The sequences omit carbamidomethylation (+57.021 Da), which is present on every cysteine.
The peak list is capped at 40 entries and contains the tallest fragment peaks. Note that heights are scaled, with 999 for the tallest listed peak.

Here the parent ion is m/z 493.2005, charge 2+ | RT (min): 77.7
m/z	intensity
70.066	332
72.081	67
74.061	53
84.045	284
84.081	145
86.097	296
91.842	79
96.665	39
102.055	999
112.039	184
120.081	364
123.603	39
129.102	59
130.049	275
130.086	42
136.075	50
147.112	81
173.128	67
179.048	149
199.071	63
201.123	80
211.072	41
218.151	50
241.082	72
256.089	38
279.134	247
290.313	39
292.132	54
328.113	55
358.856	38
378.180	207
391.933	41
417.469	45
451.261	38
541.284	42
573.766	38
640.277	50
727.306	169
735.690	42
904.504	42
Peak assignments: imm E-H2O (84.05) | imm K-NH3 (84.08) | a1+ (102.06) | imm F (120.08) | y1-H2O+ (129.10) | b1+ (130.05) | y1-NH3+ (130.09) | y1+ (147.11) | y2-NH3+ (201.12) | y2+ (218.15) | b2-H2O+ (241.08) | b3-H2O+ (328.11) | y3+ (378.18) | y5+ (640.28) | y6+ (727.31)
Suggested sequence: (+42.01)-SESFDCAK [0.99]
Formula: C40H60N10O17S
Theoretical neutral mass: 984.3859 Da
Precursor mass error: +0.6 ppm
Share of listed intensity explained: 58%
From protein: Four and a half LIM domains protein 3 (FHL3, Q13643)
Residues the ladder does not order: F4-D5

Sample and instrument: Sample species: Homo sapiens. Protease used: trypsin. Fragmentation | HCD.